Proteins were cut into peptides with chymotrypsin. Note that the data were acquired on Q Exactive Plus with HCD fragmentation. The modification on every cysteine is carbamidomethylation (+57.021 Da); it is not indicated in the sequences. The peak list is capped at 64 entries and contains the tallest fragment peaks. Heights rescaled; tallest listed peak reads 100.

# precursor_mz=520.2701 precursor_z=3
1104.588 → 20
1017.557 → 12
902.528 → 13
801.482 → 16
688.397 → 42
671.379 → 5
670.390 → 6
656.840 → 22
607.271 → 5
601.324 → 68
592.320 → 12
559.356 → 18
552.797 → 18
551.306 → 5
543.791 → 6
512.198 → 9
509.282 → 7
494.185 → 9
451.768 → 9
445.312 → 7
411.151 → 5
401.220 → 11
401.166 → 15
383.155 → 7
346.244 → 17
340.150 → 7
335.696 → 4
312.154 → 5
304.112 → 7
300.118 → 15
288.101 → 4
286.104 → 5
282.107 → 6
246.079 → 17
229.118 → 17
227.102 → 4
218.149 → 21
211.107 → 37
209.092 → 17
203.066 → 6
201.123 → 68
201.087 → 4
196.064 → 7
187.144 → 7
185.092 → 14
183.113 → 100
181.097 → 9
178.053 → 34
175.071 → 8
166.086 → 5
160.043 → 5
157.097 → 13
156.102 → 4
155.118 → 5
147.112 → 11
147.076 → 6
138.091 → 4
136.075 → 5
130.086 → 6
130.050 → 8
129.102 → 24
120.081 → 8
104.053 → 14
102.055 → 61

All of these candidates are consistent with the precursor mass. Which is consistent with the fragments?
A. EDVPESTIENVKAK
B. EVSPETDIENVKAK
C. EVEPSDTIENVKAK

Option C: EVEPSDTIENVKAK. Matching the b and y ions to the spectrum gives 9 for A, 10 for B and 15 for C.

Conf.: near certain
Fragment annotation:
y1	147.11
y2	218.15
y3	346.24
y4	445.31
y5	559.36
y6	688.40
y7	801.48
y8	902.53
y8²⁺	451.77
y9	1017.56
y9²⁺	509.28
y10	1104.59
y10²⁺	552.80
y11²⁺	601.32
y11³⁺	401.22
b2	229.12
y1-H2O	129.10
y1-NH3	130.09
y6-H2O	670.39
y6-H2O²⁺	335.70
y10-H2O²⁺	543.79
y11-H2O²⁺	592.32
y12-H2O²⁺	656.84
b2-H2O	211.11
b3-H2O	340.15
a1	102.06
a2	201.12
internal PS-CO	157.10
internal SD-CO	175.07
internal PS	185.09
internal SD	203.07
internal EP-H2O	209.09
internal EP	227.10
internal PSD-H2O	282.11
internal SDT-H2O	286.10
internal PSD	300.12
internal SDT	304.11
internal PSDT	401.17